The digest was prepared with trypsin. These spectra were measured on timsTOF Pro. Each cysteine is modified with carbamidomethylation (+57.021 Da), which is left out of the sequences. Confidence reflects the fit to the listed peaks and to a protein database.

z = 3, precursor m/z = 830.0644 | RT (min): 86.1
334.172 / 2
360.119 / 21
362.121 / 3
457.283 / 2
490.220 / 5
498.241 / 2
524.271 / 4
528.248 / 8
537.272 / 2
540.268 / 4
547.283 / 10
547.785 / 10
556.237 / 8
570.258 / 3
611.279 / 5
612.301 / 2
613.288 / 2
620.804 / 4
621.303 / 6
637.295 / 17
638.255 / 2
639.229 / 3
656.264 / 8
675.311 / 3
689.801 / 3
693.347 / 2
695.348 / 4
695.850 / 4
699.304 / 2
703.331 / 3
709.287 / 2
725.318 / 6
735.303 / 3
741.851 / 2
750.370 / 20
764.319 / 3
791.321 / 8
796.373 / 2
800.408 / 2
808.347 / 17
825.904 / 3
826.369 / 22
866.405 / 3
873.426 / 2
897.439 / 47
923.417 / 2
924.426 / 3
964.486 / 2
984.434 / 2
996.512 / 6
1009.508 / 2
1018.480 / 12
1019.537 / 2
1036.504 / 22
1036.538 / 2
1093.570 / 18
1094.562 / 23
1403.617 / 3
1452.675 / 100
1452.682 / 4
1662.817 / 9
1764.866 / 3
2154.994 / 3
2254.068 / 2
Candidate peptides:
* AVYYNNTPIPDM[Oxidation]PVFLFEGER (99%)
Matched intensity: 54%
Bonds covered: 13 of 20
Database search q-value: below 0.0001
Precursor neutral mass: 2487.171 Da
Ion assignments: 334.172: b3 | 360.119: int PDM[Oxidation] | 490.220: y4 | 547.283: y9^2+ | 547.785: y9^2+ isotope | 556.237: int PDM[Oxidation]PV | 570.258: int PIPDM[Oxidation] | 611.279: b5 | 612.301: y10-NH3^2+ | 620.804: y10^2+ | 637.295: y5 | 725.318: b6 | 750.370: y6 | 808.347: b7-H2O | 826.369: b7 | 873.426: y15-H2O^2+ | 897.439: y7 | 923.417: b8 | 996.512: y8 | 1018.480: b9-H2O | 1036.504: b9 | 1093.570: y9 | 1452.682: y12 | 1662.817: y14 | 2154.994: y18 | 2254.068: y19-CH4SO